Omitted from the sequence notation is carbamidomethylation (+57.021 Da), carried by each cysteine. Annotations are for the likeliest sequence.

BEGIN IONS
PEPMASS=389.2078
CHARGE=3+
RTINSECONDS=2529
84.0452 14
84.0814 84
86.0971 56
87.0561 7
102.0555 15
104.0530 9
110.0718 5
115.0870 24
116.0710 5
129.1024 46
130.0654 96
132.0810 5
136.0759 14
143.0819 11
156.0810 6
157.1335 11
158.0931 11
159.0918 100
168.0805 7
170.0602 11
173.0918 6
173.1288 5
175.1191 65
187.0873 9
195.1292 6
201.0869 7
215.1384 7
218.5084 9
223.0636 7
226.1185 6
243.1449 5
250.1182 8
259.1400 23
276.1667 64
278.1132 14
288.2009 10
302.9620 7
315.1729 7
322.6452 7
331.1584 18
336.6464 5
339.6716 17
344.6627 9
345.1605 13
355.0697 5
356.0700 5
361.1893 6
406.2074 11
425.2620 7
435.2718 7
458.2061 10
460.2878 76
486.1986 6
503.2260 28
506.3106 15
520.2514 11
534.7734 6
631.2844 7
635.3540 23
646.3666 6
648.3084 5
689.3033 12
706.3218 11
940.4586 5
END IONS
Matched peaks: 84.0814 -> immonium K-17, 86.0971 -> immonium L/I, 87.0561 -> immonium N, 136.0759 -> immonium Y, 158.0931 -> y1-17, 159.0918 -> immonium W, 175.1191 -> y1, 195.1292 -> y3^2, 215.1384 -> internal IT, 226.1185 -> b2-17, 243.1449 -> b2, 250.1182 -> internal NY-28, 259.1400 -> y2-17, 276.1667 -> y2, 278.1132 -> internal NY, 315.1729 -> y5-17^2, 344.6627 -> b5-18^2, 406.2074 -> b3, 460.2878 -> y4, 503.2260 -> b4-17, 520.2514 -> b4, 646.3666 -> y5, 689.3033 -> b5-17
Top candidate: KNYNWAITR [secure]
Mods: none; Calculated mass: 1164.6040 Da; Mass error: -2.1 ppm; Share of listed intensity explained: 55%; Bonds covered: 7 of 8; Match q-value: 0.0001; Protein match: Small ribosomal subunit protein mS26 (MRPS26, Q9BYN8); Organism: Homo sapiens; Observed mass: 1164.602 Da; Order taken from the database: K1-N2

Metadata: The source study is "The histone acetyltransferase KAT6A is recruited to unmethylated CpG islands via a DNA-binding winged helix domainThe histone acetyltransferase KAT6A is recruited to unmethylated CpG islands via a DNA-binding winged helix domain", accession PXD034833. Species sampled: Homo sapiens. Experimental condition: strain: HEK293; material: cells; extract: FLAG immunoprecipitation. Digest: trypsin. Acquisition: HCD on Q Exactive HF.